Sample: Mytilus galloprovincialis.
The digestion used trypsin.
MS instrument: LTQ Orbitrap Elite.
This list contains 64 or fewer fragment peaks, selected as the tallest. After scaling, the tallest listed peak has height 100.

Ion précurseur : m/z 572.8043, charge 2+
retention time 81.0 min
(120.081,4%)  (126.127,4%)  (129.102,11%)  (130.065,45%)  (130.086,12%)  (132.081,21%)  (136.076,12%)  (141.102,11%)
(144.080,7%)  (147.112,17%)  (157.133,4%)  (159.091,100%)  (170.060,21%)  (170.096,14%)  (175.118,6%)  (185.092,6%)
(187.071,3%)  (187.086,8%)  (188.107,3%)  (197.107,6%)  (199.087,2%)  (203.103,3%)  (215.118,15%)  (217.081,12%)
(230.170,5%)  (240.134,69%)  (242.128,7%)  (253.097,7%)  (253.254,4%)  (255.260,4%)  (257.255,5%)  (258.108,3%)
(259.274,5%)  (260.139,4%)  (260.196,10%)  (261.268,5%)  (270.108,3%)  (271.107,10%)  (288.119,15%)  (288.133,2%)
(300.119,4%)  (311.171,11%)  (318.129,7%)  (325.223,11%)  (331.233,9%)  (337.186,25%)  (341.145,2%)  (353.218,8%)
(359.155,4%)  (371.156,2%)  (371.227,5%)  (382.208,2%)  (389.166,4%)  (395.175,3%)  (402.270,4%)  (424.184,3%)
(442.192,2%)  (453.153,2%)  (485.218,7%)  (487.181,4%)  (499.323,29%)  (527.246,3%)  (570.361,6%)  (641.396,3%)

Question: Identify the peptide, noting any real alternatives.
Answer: {"WTTDAAPAAIK": "firm, 99%"}

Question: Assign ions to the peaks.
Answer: 147.112 = y1, 260.196 = y2, 331.233 = y3, 402.270 = y4, 499.323 = y5, 570.361 = y6, 641.396 = y7, 288.133 = b2, 129.102 = y1-H2O, 130.086 = y1-NH3, 260.139 = a2, 240.134 = internal AAP, 258.108 = internal DAA, 270.108 = internal TDA-H2O, 288.119 = internal TDA, 300.119 = internal TTD-H2O, 311.171 = internal AAPA, 318.129 = internal TTD, 353.218 = internal PAAI, 359.155 = internal TDAA, 389.166 = internal TTDA, 159.091 = immonium W